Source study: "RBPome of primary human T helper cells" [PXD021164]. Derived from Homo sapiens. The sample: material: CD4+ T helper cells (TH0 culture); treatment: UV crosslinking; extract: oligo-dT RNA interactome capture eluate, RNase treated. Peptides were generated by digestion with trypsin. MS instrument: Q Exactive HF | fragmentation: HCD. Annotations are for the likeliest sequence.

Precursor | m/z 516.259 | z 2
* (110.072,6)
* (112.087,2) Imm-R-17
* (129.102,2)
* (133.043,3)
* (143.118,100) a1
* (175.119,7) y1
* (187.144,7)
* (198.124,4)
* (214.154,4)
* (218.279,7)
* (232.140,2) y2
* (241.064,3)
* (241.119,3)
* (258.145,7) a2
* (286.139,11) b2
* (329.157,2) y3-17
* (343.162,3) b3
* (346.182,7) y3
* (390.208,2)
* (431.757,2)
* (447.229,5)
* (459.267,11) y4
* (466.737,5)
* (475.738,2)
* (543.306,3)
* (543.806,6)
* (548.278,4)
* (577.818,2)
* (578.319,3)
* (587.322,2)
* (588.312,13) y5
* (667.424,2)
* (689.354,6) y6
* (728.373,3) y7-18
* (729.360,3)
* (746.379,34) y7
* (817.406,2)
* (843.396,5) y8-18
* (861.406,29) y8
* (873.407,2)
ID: (+57.02)-LDGTEINGR
Posterior probability: 0.85
Close rivals: another sequence or form - 0.15
Share of listed intensity explained: 74%
Cleavages seen: 8 of 8
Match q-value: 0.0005
Protein match: Serine/arginine-rich splicing factor 6 (SRSF6, Q13247)
Position in protein: 166-174
Precursor neutral mass: 1030.503 Da